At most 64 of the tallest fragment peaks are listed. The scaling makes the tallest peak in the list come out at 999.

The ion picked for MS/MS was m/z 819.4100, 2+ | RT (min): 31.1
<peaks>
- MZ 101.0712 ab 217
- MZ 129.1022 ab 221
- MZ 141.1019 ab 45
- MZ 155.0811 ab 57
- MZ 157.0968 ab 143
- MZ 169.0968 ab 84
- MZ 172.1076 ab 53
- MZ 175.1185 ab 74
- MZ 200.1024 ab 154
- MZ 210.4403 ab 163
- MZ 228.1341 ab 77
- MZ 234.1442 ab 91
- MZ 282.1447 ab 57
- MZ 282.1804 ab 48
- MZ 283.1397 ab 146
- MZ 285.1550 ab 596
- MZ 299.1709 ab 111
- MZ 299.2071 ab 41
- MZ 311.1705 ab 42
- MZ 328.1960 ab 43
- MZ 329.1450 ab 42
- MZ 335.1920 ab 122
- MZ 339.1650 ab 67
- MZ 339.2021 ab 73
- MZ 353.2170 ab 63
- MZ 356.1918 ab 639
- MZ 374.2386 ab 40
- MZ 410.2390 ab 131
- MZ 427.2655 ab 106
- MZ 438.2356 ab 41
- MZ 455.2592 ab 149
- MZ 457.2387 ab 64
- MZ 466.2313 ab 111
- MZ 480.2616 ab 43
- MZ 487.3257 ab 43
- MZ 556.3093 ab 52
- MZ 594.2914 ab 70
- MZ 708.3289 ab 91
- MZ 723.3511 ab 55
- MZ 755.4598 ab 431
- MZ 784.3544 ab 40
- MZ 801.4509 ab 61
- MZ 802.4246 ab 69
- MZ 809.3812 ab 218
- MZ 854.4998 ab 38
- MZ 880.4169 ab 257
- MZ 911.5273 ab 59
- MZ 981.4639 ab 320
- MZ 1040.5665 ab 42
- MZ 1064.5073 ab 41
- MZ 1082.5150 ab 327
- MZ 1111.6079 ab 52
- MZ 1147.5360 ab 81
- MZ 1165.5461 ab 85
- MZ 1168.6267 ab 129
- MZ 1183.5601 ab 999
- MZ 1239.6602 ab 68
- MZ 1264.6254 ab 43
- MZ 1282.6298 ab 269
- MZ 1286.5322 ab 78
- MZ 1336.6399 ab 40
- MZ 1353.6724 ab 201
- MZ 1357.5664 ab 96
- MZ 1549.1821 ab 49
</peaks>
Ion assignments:
101.0712 → immonium Q
129.1022 → a2+
157.0968 → b2+
172.1076 → internal QA-CO
200.1024 → internal QA
228.1341 → internal VQ
234.1442 → y2+
285.1550 → b3+
299.1709 → internal VQA
328.1960 → a4+
335.1920 → y3+
339.1650 → b4-NH3+
356.1918 → b4+
427.2655 → a5+
438.2356 → b5-NH3+
455.2592 → b5+
466.2313 → y4+
556.3093 → b6+
594.2914 → y5+
708.3289 → y6+
809.3812 → y7+
880.4169 → y8+
981.4639 → y9+
1064.5073 → y10-H2O+
1082.5150 → y10+
1165.5461 → y11-H2O+
1183.5601 → y11+
1264.6254 → y12-H2O+
1282.6298 → y12+
1336.6399 → y13-NH3+
1353.6724 → y13+
Rank 1: GVQAVTTTATNQMTSK (99%)
Formula: C66H116N20O26S | Share of listed intensity explained: 70% | Bond coverage: 13 of 15 | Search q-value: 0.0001 | Residues the ladder does not order: G1-V2, S15-K16

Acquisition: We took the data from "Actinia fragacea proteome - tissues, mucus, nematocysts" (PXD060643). The sample was obtained from Actinia fragacea. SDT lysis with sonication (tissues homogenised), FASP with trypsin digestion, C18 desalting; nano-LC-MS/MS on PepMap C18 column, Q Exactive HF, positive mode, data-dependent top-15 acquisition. Sample conditions: material: nematocysts; extract: SDT buffer protein extract, trypsin digest. enzyme=trypsin. Which instrument? Q Exactive HF.